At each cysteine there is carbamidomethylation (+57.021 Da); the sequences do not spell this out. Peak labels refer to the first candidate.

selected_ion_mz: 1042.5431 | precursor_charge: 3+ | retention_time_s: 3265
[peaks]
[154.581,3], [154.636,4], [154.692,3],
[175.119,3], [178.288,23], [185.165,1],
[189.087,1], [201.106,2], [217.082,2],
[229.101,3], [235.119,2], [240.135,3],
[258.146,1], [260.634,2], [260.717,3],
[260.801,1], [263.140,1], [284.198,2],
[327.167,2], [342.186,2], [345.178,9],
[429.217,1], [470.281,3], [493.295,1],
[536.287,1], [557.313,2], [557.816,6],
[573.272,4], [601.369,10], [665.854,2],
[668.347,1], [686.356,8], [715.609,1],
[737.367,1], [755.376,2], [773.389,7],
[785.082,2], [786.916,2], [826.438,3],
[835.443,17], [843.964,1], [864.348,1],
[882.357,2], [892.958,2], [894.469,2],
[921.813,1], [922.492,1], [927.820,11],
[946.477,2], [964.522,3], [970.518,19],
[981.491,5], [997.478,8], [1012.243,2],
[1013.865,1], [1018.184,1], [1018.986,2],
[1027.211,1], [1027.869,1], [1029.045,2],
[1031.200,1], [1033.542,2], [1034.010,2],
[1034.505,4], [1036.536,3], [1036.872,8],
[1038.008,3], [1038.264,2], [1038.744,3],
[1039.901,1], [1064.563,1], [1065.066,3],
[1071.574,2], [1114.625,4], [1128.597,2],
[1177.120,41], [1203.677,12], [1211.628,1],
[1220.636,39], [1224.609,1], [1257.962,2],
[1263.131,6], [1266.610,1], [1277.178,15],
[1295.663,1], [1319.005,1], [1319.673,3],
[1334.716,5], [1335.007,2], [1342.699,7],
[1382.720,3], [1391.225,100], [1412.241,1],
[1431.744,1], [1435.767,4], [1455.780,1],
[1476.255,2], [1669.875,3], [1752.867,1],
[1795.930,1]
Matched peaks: {"175.12": "y1 +R", "601.37": "y5", "493.30": "y8^2+ +RLD", "1114.63": "y9 +E", "557.82": "y9^2+", "665.85": "y11^2+ +TD", "786.92": "y13^2+ +LE", "964.52": "y16^2+ +LEL", "1029.05": "y17^2+ +E", "1064.56": "y18^2+ +A", "1128.60": "y19^2+ +Q", "1177.12": "y20^2+ +P", "1220.64": "y21^2+ +S", "1277.18": "y22^2+ +L", "1342.70": "y23^2+ +M", "1391.23": "y24^2+ +P", "927.82": "y24^3+", "970.52": "y25^3+ +K", "217.08": "b2 +SE", "345.18": "b3 +K", "573.27": "b5 +PM", "686.36": "b6 +L", "773.39": "b7 +S", "1795.93": "b16", "1263.13": "b22^2+", "1476.26": "b26^2+", "1382.72": "y24-17^2+", "327.17": "b3-18", "668.35": "b6-18", "755.38": "b7-18", "189.09": "a2", "1036.54": "p-18^3+", "1036.87": "p-17^3+", "201.11": "internal PM-28", "229.10": "internal PM", "240.14": "internal EK-18", "258.15": "internal EK", "342.19": "internal PML", "429.22": "internal PMLS", "470.28": "internal KPML"}
Shortlist:
1. SEKPMLSPQAELELLETDERLDALLER	0.99
Calculated monoisotopic mass: 3124.5962 Da
Precursor error: +3.6 ppm
Source protein: Der GTPase-activating protein YihI (yihI, Q8X8G9)
Position in protein: 87-113
Precursor neutral mass: 3124.607 Da
Order not fixed by the main ion series: S1-E2, L12-L14, L15-E16, T17-D18, R20-D22, A23-E26

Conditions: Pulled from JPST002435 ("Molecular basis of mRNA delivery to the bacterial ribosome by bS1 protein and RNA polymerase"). Sample organism: Escherichia coli. Sample details: fraction: peptide SEC fraction 6. Proteins were subjected to digestion with trypsin. Note that the data were acquired on Orbitrap Fusion Lumos with HCD fragmentation.